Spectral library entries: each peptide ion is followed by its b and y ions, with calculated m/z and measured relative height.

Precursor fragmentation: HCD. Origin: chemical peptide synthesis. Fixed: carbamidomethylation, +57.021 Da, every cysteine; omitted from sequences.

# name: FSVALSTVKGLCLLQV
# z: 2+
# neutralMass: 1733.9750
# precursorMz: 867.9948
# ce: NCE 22
# mass/charge	rel. int.	assignment
235.108	10	b2
246.145	100	y2
334.176	19	b3
359.229	30	y3
405.213	36	b4
472.313	4	y4
518.297	23	b5
605.329	5	b6
632.342	41	b12 2+
632.344	41	y5
688.884	33	b13 2+
706.377	9	b7
745.426	20	b14 2+
745.428	20	y6
802.449	8	y7
805.445	9	b8
809.455	24	b15 2+
930.544	31	y8
990.562	6	b10
1029.613	19	y9
1103.646	51	b11
1130.660	22	y10
1217.692	61	y11
1263.677	28	b12
1330.776	24	y12
1376.761	42	b13
1401.813	14	y13
1489.845	70	b14
END

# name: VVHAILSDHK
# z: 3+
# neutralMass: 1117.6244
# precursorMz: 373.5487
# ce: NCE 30
# mass/charge	rel. int.	assignment
147.113	100	y1
284.172	58	y2
336.203	37	b3
399.199	18	y3
407.240	54	b4
460.751	20	y8 2+
486.231	44	y4
520.324	10	b5
599.315	14	y5
712.399	16	y6
783.436	15	y7
END

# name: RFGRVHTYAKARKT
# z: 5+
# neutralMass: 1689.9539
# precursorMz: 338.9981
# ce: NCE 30
# mass/charge	rel. int.	assignment
120.066	13	y1
248.160	5	y2
251.814	24	b6 3+
259.153	100	b4 2+
285.496	8	b7 3+
302.200	17	y5 2+
308.688	17	b5 2+
337.719	28	y6 2+
361.198	15	b3
377.217	68	b6 2+
392.228	7	y10 3+
404.262	5	y3
406.228	18	b10 3+
419.251	29	y7 2+
427.741	9	b7 2+
475.299	58	y4
509.272	8	b8 2+
544.791	11	b9 2+
603.394	33	y5
616.368	11	b5
674.431	29	y6
END

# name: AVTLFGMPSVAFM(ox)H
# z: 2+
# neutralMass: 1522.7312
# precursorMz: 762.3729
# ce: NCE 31
# mass/charge	rel. int.	assignment
156.077	16	y1
171.113	25	b2
272.160	66	b3
303.112	22	y2
385.245	17	b4
402.689	8	y7 2+
450.181	22	y3
468.209	2	y8 2+
521.218	29	y4
532.313	2	b5
570.254	1	y10 2+
589.334	6	b6
620.286	7	y5
707.318	5	y6
720.375	4	b7
804.371	100	y7
935.411	12	y8
992.433	40	y9
1139.501	30	y10
1252.585	4	y11
1353.633	3	y12
END

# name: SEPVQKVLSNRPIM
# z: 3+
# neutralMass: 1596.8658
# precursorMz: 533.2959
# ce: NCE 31
# mass/charge	rel. int.	assignment
150.058	26	y1
217.082	35	b2
263.142	1	y2
360.195	3	y3
516.296	1	y4
529.313	6	y9 2+
593.342	19	y10 2+
630.339	6	y5
642.876	16	y11 2+
691.403	100	y12 2+
717.371	26	y6
768.425	2	b7
830.455	20	y7
929.524	13	y8
1057.619	6	y9
1185.677	3	y10
END